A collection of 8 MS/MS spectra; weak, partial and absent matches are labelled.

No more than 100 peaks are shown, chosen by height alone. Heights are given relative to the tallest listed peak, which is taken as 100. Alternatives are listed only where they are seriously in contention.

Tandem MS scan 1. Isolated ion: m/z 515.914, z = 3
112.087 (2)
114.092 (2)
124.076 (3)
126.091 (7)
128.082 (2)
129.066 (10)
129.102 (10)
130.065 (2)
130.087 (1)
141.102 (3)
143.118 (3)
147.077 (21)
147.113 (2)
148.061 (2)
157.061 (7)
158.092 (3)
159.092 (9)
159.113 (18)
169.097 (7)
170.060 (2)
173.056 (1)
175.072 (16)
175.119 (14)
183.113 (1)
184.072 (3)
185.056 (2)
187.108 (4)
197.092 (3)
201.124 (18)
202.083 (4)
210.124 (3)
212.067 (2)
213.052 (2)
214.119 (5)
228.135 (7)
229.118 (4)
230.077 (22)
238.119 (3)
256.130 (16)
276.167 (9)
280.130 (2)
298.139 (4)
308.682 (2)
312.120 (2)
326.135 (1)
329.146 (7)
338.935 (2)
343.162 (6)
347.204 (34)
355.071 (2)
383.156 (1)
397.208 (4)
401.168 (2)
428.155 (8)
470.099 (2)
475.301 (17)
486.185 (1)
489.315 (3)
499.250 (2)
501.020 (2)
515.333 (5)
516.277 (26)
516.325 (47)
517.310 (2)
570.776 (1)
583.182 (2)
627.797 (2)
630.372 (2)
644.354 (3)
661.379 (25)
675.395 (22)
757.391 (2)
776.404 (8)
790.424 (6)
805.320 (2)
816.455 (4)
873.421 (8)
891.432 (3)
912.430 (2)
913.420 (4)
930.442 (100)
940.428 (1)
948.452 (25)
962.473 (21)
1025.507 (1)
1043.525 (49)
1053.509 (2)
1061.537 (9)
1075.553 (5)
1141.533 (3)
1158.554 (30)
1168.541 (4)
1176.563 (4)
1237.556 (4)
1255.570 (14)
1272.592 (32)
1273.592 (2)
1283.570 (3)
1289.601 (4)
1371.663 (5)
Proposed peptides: {"SSVNDIGD[Dehydrated]DWKATR": 0.85, "another sequence or form": 0.15}
Modified residues: dehydration on D8
Intensity explained: 63%
Backbone bonds with an ion: 12 of 13
From protein: Avidin (AVD, P02701)
Location: 125-138
Taxon: Gallus gallus
Order taken from the database: none
Explained peaks:
mz,ion
175.119,y1
276.167,y2
347.204,y3
475.301,y4
661.379,y5
776.404,y6
873.421,y7
930.442,y8
1043.525,y9
1158.554,y10
1272.592,y11
1371.663,y12
175.072,b2
158.092,y1-NH3
644.354,y5-NH3
912.430,y8-H2O
913.420,y8-NH3
1025.507,y9-H2O
1141.533,y10-NH3
570.776,y10-H2O^2
1255.570,y11-NH3
627.797,y11-H2O^2
157.061,b2-H2O
256.130,b3-H2O
486.185,b5-NH3
147.077,a2
159.113,internal-SV-CO
169.097,internal-SV-H2O
185.056,internal-D[Dehydrated]D-CO
187.108,internal-SV
201.124,internal-DI-CO
202.083,internal-ND-CO
213.052,internal-D[Dehydrated]D
214.119,internal-VN
229.118,internal-DI
230.077,internal-ND
329.146,internal-VND
343.162,internal-NDI
383.156,internal-DIGD[Dehydrated]
112.087,Imm-R-NH3
159.092,Imm-W
1273.592,y11+i

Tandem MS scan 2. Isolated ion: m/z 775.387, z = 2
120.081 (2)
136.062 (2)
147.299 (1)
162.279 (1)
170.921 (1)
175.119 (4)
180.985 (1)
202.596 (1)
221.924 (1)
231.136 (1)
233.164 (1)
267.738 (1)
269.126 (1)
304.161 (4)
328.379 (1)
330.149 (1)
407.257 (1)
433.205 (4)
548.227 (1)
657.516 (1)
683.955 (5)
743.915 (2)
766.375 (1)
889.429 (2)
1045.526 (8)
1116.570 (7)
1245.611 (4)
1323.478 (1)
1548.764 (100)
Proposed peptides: {"LFQDRLVEDEER at M+1": 0.99}
Modified residues: none
Intensity explained: 85%
Backbone bonds with an ion: 6 of 11
From protein: Cytoplasmic dynein 1 heavy chain 1 (DYNC1H1, Q14204)
Location: 2832-2843
Taxon: Homo sapiens
Order taken from the database: L1-D4, L6-E8
Explained peaks:
mz,ion
175.119,y1
304.161,y2
433.205,y3
548.227,y4
889.429,y7
1045.526,y8
1116.570,b9
1245.611,b10
233.164,a2
766.375,p-NH3^2
1548.764,p
120.081,Imm-F

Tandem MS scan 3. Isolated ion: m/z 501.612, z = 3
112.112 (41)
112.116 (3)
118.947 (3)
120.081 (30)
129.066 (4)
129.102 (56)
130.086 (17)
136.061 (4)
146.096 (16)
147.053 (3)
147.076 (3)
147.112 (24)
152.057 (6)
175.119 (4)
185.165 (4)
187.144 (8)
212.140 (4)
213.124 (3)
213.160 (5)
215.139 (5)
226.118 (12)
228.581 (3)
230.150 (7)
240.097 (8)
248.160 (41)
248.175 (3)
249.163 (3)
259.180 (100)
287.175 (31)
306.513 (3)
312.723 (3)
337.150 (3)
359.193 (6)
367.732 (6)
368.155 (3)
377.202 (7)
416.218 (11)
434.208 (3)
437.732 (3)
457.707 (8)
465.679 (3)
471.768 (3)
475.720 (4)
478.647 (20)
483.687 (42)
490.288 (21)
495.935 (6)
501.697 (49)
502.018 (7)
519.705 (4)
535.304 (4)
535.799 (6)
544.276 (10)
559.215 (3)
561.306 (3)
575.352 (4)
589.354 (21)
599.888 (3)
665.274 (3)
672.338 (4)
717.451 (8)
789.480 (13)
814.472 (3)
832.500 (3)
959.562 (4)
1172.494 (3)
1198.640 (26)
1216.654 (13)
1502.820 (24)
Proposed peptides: {"[Delta:H(2)C(2)]-FLEQQNKVLETK": 0.85, "another sequence or form": 0.15}
Modified residues: an acetaldehyde adduct on the N-terminus
Intensity explained: 62%
Backbone bonds with an ion: 10 of 11
Order taken from the database: F1-L2
Explained peaks:
mz,ion
147.112,y1
248.160,y2
377.202,y3
490.288,y4
589.354,y5
717.451,y6
1216.654,y10
287.175,b2
416.218,b3
544.276,b4
672.338,b5
129.102,y1-H2O
130.086,y1-NH3
230.150,y2-H2O
359.193,y3-H2O
814.472,y7-NH3
471.768,y8-NH3^2
535.304,y9-H2O^2
535.799,y9-NH3^2
1198.640,y10-H2O
146.096,a1
259.180,a2
495.935,p-NH3^3
1502.820,p
185.165,internal-VL-CO
213.160,internal-VL
120.081,Imm-F
249.163,y2+i

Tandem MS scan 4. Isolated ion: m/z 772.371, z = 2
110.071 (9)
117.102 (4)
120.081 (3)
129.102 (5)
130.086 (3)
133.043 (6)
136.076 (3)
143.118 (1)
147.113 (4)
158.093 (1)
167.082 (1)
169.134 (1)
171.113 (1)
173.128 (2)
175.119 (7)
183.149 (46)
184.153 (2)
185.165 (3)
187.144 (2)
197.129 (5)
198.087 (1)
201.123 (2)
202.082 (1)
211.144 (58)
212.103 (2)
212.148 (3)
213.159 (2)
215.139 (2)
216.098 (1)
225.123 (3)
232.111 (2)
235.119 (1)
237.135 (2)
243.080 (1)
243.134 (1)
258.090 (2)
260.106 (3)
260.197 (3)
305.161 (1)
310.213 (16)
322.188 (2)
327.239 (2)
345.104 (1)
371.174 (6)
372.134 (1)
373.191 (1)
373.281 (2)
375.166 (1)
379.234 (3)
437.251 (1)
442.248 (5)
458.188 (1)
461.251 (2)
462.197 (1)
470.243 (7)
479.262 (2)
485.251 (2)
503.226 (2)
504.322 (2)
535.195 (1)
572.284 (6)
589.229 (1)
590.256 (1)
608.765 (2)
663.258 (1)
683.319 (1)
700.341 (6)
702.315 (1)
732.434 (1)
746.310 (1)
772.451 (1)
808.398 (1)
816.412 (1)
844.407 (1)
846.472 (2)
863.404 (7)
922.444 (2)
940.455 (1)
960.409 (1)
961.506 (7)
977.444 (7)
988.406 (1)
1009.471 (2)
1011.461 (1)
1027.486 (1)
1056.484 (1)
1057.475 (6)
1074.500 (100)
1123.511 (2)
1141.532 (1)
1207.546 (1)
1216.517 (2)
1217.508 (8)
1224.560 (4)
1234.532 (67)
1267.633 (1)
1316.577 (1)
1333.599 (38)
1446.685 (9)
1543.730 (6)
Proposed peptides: {"PLVC[Carbamidomethyl]PNYQSYFR": 0.99}
Modified residues: carbamidomethylation on C4
Intensity explained: 80%
Backbone bonds with an ion: 11 of 11
Specificity: one end was not made by the enzyme
Order taken from the database: none
Explained peaks:
mz,ion
175.119,y1
322.188,y2
485.251,y3
572.284,y4
700.341,y5
863.404,y6
977.444,y7
1074.500,y8
1234.532,y9
1333.599,y10
1446.685,y11
211.144,b2
310.213,b3
470.243,b4
844.407,b7
158.093,y1-NH3
305.161,y2-NH3
683.319,y5-NH3
1056.484,y8-H2O
1057.475,y8-NH3
1216.517,y9-H2O
1217.508,y9-NH3
608.765,y9-H2O^2
1316.577,y10-NH3
183.149,a2
442.248,a4
816.412,a7
1543.730,p
185.165,internal-LV-CO
198.087,internal-QS-H2O
212.103,internal-PN
213.159,internal-LV
216.098,internal-QS
232.111,internal-VC[Carbamidomethyl]-CO
258.090,internal-C[Carbamidomethyl]P
260.106,internal-VC[Carbamidomethyl]
372.134,internal-C[Carbamidomethyl]PN
373.191,internal-LVC[Carbamidomethyl]
375.166,internal-PNY
503.226,internal-PNYQ
535.195,internal-C[Carbamidomethyl]PNY
590.256,internal-PNYQS
120.081,Imm-F
133.043,Imm-C(cam)
136.076,Imm-Y
184.153,a2+i
212.148,b2+i

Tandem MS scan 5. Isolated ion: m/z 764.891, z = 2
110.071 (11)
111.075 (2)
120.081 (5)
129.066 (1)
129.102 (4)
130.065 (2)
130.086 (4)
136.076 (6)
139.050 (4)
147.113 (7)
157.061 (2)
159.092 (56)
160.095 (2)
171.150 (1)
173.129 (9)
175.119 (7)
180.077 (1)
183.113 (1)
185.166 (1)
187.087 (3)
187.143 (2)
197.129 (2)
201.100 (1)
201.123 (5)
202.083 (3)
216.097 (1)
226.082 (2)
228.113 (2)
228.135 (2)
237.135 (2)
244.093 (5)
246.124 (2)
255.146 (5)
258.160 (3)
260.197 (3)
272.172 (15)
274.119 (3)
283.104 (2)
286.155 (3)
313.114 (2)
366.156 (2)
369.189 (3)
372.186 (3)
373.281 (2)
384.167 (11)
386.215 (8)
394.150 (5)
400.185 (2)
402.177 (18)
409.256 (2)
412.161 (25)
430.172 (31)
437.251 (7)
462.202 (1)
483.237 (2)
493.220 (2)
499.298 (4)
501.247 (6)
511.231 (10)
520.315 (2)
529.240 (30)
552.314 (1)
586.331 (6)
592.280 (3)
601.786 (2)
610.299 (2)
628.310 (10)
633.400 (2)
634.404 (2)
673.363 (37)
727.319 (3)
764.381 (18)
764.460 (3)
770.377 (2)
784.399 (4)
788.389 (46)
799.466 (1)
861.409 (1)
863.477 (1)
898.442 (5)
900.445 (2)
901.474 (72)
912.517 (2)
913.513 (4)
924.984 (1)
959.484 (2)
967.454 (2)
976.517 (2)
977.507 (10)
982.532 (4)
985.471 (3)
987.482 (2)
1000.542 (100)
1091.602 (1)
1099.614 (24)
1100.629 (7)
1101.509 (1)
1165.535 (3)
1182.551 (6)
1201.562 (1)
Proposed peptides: {"[Acetyl]-GGSWVVIDSSINPR": 0.80, "another sequence or form": 0.20}
Explained peaks:
mz,ion
175.119,y1
272.172,y2
386.215,y3
499.298,y4
586.331,y5
673.363,y6
788.389,y7
901.474,y8
1000.542,y9
1099.614,y10
157.061,b2
244.093,b3
430.172,b4
529.240,b5
628.310,b6
255.146,y2-NH3
369.189,y3-NH3
770.377,y7-H2O
982.532,y9-H2O
139.050,b2-H2O
226.082,b3-H2O
412.161,b4-H2O
511.231,b5-H2O
610.299,b6-H2O
129.066,a2
216.097,a3
402.177,a4
501.247,a5
173.129,internal-SI-CO
183.113,internal-SI-H2O
201.123,internal-SI
228.135,internal-IN
246.124,internal-SW-CO
258.160,internal-WV-CO
274.119,internal-SW
286.155,internal-WV
159.092,Imm-W
160.095,Imm-W+i

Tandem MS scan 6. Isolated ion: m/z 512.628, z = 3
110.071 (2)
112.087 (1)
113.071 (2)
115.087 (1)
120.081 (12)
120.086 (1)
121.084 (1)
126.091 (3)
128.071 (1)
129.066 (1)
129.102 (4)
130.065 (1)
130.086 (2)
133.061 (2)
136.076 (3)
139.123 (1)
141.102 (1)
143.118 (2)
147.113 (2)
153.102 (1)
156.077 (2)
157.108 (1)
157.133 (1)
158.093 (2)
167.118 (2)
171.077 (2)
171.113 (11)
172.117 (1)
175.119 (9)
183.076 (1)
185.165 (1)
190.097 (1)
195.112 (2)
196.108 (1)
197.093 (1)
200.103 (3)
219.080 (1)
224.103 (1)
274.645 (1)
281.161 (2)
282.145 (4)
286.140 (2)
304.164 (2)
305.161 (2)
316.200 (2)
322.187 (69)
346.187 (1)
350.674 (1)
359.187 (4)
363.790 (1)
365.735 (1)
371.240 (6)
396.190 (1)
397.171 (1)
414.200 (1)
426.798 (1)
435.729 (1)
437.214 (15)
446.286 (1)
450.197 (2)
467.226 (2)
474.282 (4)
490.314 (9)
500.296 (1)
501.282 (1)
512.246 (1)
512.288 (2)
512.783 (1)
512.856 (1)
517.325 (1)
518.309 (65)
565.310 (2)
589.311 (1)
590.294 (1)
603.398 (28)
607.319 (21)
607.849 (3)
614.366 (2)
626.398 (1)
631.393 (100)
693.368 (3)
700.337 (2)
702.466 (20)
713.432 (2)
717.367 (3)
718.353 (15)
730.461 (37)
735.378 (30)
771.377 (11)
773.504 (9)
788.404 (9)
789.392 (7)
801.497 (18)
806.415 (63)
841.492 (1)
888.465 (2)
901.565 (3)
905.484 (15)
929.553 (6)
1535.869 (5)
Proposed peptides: {"RLTFLVAQK[Acetyl]DFR": 0.90}
Modified residues: acetylation on K9
Intensity explained: 87%
Backbone bonds with an ion: 9 of 11
From protein: Acetyl-CoA carboxylase 1 (ACACA, Q13085)
Location: 1326-1337
Taxon: Homo sapiens
Order taken from the database: R1-T3
Explained peaks:
mz,ion
175.119,y1
322.187,y2
437.214,y3
607.319,y4
304.164,y4^2
735.378,y5
806.415,y6
905.484,y7
371.240,b3
518.309,b4
631.393,b5
316.200,b5^2
730.461,b6
365.735,b6^2
801.497,b7
929.553,b8
607.849,b10^2
157.108,y1-H2O
158.093,y1-NH3
305.161,y2-NH3
589.311,y4-H2O
590.294,y4-NH3
717.367,y5-H2O
718.353,y5-NH3
359.187,y5-H2O^2
788.404,y6-H2O
789.392,y6-NH3
888.465,y7-NH3
500.296,b4-H2O
501.282,b4-NH3
614.366,b5-NH3
713.432,b6-NH3
490.314,a4
603.398,a5
702.466,a6
773.504,a7
901.565,a8
1535.869,p
171.113,internal-VA
200.103,internal-AQ
286.140,internal-K[Acetyl]D
414.200,internal-QK[Acetyl]D
112.087,Imm-R-NH3
120.081,Imm-F
126.091,Imm-K(ac)-NH3
143.118,Imm-K(ac)
121.084,Imm-F+i
172.117,internal-VA+i

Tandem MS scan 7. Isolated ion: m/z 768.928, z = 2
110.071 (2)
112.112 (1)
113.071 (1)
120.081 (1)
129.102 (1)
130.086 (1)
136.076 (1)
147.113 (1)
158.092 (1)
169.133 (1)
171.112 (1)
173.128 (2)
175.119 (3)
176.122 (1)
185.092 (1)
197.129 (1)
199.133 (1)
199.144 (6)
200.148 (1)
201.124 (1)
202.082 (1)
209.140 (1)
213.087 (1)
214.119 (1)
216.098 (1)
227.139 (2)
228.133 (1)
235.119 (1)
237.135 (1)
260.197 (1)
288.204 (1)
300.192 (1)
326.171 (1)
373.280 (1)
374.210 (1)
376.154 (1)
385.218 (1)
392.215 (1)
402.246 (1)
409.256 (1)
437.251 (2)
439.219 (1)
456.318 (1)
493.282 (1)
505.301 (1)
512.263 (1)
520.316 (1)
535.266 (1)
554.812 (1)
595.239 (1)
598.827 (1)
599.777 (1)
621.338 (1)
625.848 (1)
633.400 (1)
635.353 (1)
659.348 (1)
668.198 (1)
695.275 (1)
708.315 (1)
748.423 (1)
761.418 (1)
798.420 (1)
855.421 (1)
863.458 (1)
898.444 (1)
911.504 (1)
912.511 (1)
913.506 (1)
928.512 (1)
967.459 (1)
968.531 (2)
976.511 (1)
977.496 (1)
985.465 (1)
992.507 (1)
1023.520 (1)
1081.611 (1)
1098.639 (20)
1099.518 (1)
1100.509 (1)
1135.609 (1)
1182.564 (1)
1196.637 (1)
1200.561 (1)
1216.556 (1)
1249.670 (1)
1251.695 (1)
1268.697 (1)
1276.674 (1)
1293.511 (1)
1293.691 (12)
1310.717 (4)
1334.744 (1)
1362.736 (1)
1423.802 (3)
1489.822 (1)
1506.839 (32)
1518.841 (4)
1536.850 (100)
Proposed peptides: {"[Delta:H(2)C(2)]-SLPDLGLRQENIR": 0.90}
Modified residues: an acetaldehyde adduct on the N-terminus
Intensity explained: 70%
Backbone bonds with an ion: 8 of 12
From protein: Pyruvate carboxylase, mitochondrial (PC, P11498)
Location: 356-368
Taxon: Homo sapiens
Order taken from the database: P3-D4, G6-R8, Q9-E10
Explained peaks:
mz,ion
175.119,y1
288.204,y2
402.246,y3
659.348,y5
493.282,y8^2
1098.639,y9
1310.717,y11
1423.802,y12
227.139,b2
439.219,b4
1135.609,b10
1362.736,b12
158.092,y1-NH3
385.218,y3-NH3
798.420,y6-NH3
911.504,y7-NH3
968.531,y8-NH3
1081.611,y9-NH3
1196.637,y10-NH3
598.827,y10-NH3^2
1293.691,y11-NH3
199.144,a2
1334.744,a12
1536.850,p
326.171,internal-LPD
176.122,y1+i
200.148,a2+i
912.511,y7-NH3+i

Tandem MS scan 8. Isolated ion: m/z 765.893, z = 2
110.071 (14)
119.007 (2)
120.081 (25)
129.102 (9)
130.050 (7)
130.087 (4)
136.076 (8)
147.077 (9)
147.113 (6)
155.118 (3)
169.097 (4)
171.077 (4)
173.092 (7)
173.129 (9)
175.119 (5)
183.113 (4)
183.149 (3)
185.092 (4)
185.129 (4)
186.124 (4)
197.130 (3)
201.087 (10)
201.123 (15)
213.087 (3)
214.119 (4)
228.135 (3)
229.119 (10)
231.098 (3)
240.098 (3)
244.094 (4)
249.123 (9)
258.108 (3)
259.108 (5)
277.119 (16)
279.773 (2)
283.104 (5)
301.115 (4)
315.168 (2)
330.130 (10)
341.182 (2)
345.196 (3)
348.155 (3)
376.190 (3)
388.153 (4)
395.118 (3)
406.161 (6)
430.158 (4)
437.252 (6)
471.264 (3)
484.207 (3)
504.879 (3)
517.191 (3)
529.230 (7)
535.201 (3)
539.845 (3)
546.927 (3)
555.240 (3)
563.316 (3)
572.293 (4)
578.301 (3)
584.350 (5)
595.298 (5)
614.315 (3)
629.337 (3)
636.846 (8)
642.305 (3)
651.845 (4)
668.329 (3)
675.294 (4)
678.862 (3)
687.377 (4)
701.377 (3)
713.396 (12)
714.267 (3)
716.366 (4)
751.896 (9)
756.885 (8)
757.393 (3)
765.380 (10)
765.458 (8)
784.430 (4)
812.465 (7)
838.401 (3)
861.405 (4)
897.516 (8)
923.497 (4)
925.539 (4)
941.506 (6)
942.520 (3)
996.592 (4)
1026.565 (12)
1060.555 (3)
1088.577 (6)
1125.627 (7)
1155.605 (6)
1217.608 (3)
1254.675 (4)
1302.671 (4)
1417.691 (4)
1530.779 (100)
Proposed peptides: {"IAEEFEVELE[Dehydrated]RGK": 0.65, "another sequence or form": 0.35}
Explained peaks:
mz,ion
147.113,y1
471.264,y4
584.350,y5
713.396,y6
812.465,y7
941.506,y8
1088.577,y9
1217.608,y10
1417.691,y12
185.129,b2
129.102,y1-H2O
130.087,y1-NH3
186.124,y2-H2O
923.497,y8-H2O
756.885,p-H2O^2
1530.779,p
120.081,Imm-F
757.393,p-H2O^2+i

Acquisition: Sample source (organism): Homo sapiens. Protease used: trypsin. Instrument: Orbitrap Exploris 480. Note that fragments of known charge are reported as if singly charged.